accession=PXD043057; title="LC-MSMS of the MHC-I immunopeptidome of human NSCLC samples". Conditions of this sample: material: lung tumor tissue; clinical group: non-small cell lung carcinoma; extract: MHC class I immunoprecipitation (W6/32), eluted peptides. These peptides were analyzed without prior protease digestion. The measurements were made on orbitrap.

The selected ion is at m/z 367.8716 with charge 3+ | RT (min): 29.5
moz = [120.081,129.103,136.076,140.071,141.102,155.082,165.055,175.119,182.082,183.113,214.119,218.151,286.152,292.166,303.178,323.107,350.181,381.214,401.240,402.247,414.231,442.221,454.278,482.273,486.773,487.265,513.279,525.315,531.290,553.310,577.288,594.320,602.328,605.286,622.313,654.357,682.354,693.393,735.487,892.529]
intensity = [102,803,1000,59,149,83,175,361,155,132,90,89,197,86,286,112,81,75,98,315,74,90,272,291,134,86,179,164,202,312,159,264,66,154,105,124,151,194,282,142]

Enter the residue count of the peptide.
Length: 9 residues.

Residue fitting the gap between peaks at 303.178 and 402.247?
The gap is 99.069, which matches valine (V), residue mass 99.068.

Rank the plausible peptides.
  ETRLAEVQR	99%

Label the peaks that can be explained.
175.119 y1 | 286.152 y2-NH3 | 303.178 y2 | 402.247 y3 | 482.273 b4-H2O | 513.279 y4-H2O | 531.290 y4 | 553.310 b5-H2O | 602.328 y5 | 682.354 b6-H2O

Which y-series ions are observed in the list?
y1, y2, y3, y4 and y5.

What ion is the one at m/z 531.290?
At m/z 531.290 the ion is y4, which denotes the last 4 residues (EVQR), charge 1+.

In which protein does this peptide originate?
Nuclear mitotic apparatus protein 1 (NUMA1, Q14980), residues 1488 to 1496.